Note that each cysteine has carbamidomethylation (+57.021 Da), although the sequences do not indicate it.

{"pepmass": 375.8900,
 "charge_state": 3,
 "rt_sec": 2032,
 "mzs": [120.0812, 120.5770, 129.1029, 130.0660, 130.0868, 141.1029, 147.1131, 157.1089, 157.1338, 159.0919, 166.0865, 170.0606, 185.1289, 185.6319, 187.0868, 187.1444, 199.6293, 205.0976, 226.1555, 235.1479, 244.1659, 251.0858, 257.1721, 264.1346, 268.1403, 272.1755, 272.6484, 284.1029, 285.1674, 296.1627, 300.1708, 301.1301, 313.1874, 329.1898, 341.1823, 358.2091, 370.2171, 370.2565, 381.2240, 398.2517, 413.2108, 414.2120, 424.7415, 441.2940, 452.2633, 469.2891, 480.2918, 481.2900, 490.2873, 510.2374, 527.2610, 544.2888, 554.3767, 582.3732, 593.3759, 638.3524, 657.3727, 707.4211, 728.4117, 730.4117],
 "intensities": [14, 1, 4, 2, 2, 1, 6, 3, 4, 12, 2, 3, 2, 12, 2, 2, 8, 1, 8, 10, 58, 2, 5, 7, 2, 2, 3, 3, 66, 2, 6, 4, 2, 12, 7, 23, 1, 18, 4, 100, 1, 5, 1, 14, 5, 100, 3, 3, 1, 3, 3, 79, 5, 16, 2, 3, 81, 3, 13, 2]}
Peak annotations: 147.1131 y1 +K; 244.1659 y2 +P; 358.2091 y3 +N; 544.2888 y4 +W; 272.6484 y4^2+; 657.3727 y5 +L; 329.1898 y5^2+; 728.4117 y6 +A; 285.1674 b2 +RQ; 398.2517 b3 +L; 199.6293 b3^2+; 469.2891 b4 +A; 235.1479 b4^2+; 582.3732 b5 +L; 129.1029 y1-18; 130.0868 y1-17; 226.1555 y2-18; 341.1823 y3-17; 527.2610 y4-17; 264.1346 y4-17^2+; 268.1403 b2-17; 381.2240 b3-17; 452.2633 b4-17; 257.1721 a2; 370.2565 a3; 441.2940 a4; 554.3767 a5; 370.2171 p-17^3+; 157.1338 internal LA-28; 185.1289 internal LA; 272.1755 internal LW-28; 300.1708 internal LW; 301.1301 internal WN; 313.1874 internal QLA; 414.2120 internal LWN; 159.0919 Imm-W
Best hit: RQLALWNPK (confidence 0.99)
Elemental formula: C52H84N16O12 | Theoretical neutral mass: 1124.6455 Da | Matched intensity: 91% | From protein: Coronin-1C (CORO1C, Q9ULV4) | Species: Homo sapiens | Order taken from the database: R1-Q2

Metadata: Species sampled: Homo sapiens. Fragmentation was carried out by HCD.